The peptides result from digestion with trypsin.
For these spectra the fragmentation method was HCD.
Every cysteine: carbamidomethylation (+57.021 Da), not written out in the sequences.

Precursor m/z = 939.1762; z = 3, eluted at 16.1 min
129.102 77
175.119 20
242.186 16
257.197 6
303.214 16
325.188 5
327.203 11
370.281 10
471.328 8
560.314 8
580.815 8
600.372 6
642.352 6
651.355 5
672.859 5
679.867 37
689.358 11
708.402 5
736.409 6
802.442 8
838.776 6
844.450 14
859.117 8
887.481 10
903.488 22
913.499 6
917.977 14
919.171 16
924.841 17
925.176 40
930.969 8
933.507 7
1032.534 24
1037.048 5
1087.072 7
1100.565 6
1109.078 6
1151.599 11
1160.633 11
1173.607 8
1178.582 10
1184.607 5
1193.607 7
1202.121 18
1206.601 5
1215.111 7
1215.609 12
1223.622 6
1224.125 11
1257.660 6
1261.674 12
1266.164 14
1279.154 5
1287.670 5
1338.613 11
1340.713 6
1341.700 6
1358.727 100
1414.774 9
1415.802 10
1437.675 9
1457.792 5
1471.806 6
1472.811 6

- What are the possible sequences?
  (+43.01)-LKKTETQEKNTLPTKETIEQEKR
Match probability: 0.95

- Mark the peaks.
  175.119 (y1); 303.214 (y2); 560.314 (y4); 689.358 (y5); 802.442 (y6); 903.488 (y7); 1032.534 (y8); 1160.633 (y9); 580.815 (y9++); 1261.674 (y10); 1358.727 (y11); 679.867 (y11++); 1471.806 (y12); 736.409 (y12++); 1087.072 (y18++); 1151.599 (y19++); 1202.121 (y20++); 1266.164 (y21++); 844.450 (y21+++); 672.859 (b11++); 1457.792 (b12); 1340.713 (y11-H2O); 1341.700 (y11-NH3); 1193.607 (y20-NH3++); 1257.660 (y21-NH3++); 129.102 (a1); 257.197 (a2); 933.507 (prec-NH3+++); 327.203 (internal PTK); 1472.811 (y12 isotope)